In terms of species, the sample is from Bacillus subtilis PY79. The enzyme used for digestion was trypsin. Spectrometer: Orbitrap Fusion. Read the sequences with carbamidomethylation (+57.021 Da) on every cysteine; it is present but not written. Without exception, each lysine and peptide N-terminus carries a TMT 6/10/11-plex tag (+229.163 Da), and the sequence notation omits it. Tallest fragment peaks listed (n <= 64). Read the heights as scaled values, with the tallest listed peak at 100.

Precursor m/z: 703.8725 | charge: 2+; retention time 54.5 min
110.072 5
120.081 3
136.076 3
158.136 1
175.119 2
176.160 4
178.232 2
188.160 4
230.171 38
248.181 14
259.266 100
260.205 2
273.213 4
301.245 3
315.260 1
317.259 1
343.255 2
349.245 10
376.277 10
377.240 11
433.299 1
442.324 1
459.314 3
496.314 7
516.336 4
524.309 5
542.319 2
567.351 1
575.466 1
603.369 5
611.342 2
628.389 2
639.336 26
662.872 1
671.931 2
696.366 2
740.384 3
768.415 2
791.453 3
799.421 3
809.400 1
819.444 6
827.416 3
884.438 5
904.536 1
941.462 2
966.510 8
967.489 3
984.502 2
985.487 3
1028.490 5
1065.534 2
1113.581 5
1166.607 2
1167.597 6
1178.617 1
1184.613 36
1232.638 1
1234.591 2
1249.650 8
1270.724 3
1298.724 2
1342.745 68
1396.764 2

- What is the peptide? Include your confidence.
  FFN(deam)TSGM(ox)K (0.99)

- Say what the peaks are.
  immonium F at 120.081; tag ion at 230.171; a1 at 349.245; y1 at 376.277; b1 at 377.240; y2-CH4SO at 459.314; a2 at 496.314; y3-CH4SO at 516.336; b2 at 524.309; y4-CH4SO at 603.369; a3 at 611.342; b3 at 639.336; b4 at 740.384; y5 at 768.415; a5 at 799.421; b5-H2O at 809.400; y6-CH4SO at 819.444; b5 at 827.416; b6 at 884.438; y7-CH4SO at 966.510

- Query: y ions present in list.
  y1 and y5.